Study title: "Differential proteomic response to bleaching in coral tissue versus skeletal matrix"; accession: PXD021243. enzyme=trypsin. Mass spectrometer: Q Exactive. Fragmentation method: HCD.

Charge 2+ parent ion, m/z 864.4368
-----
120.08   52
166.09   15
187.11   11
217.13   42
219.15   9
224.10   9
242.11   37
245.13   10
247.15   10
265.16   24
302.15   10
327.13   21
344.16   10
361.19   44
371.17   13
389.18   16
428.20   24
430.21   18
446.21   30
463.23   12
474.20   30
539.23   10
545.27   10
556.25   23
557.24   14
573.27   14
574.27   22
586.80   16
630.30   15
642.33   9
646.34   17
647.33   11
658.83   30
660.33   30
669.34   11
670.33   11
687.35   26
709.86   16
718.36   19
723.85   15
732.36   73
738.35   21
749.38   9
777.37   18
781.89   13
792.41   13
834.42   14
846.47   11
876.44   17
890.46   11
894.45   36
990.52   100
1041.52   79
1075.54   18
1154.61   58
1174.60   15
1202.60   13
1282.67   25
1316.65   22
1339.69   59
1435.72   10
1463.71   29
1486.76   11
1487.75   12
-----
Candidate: SGPFGQLFRPDNFVF
Estimated confidence: 50%
Not ruled out: SGPFGQIFRPDNFVF, probability 50%
The I/L forms fit the peaks equally well.
Observed mass: 1726.859 Da
Matched peaks under the best match: 120.08: immonium F; 166.09: y1; 217.13: internal-PF-CO; 224.10: b3-H2O; 242.11: b3; 245.13: internal-PF; 247.15: y2-H2O; 265.16: y2; 302.15: internal-GPF; 327.13: internal-PDN; 361.19: a4; 371.17: b4-H2O; 389.18: b4; 428.20: b5-H2O; 430.21: internal-PFGQ; 446.21: b5; 474.20: internal-PDNF; 556.25: b6-H2O; 557.24: b6-NH3; 573.27: internal-PDNFV; 574.27: b6; 658.83: b12++; 669.34: b7-H2O; 670.33: b7-NH3; 687.35: b7; 723.85: b13-NH3++; 732.36: b13++; 738.35: y6; 781.89: b14++; 792.41: y13++; 834.42: b8; 876.44: y7-H2O; 894.45: y7; 990.52: b9; 1041.52: y8; 1154.61: y9; 1174.60: a11; 1202.60: b11; 1282.67: y10; 1316.65: b12; 1339.69: y11; 1435.72: a13; 1463.71: b13; 1486.76: y12; 1487.75: y12 isotope